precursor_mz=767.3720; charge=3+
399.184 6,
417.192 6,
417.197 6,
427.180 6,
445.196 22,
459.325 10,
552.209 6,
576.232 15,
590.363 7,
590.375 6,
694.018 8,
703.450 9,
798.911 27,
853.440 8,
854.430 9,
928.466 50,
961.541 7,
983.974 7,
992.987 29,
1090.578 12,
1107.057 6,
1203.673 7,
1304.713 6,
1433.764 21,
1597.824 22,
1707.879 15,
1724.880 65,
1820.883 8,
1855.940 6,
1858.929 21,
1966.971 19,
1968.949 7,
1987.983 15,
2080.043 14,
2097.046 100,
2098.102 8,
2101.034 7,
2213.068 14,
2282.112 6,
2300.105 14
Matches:
  SDLEMQYETLQ(+0.98)EELMALKK: confident
Modified residues: deamidation on Q11
Chemical formula: C99H162N22O36S2
Calculated mass: 2299.0964 Da
Precursor error: -0.9 ppm
Share of listed intensity explained: 63%
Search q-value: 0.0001
From protein: Keratin, type I cytoskeletal 9 (KRT9, P35527)
Residues: 272-290
Organism: Homo sapiens
Observed mass: 2299.094 Da
Order not fixed by the main ion series: D2-L3, A16-K19
Fragment matches:
a4	417.197
b4-18	427.180
b4	445.196
y4	459.325
b5	576.232
y5	590.375
y6	703.450
y13^2	798.911
y14-17^2	854.430
y15^2	928.466
y8	961.541
y16-18^2	983.974
y16^2	992.987
y9	1090.578
y18^2	1107.057
y10	1203.673
y11	1304.713
y12	1433.764
y14-17	1707.879
y14	1724.880
y15	1855.940
y16-18	1966.971
y17-18	2080.043
y18	2213.068
parent	2300.105

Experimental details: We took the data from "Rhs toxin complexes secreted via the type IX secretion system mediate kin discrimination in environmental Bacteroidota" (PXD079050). The origin of the sample is Chryseobacterium nematophagum. Sample conditions: material: culture supernatant (secreted proteins); genotype: wild type; time: overnight culture; extract: TCA precipitation. The peptides come from proteins digested with trypsin. Mass spectrometer: timsTOF HT.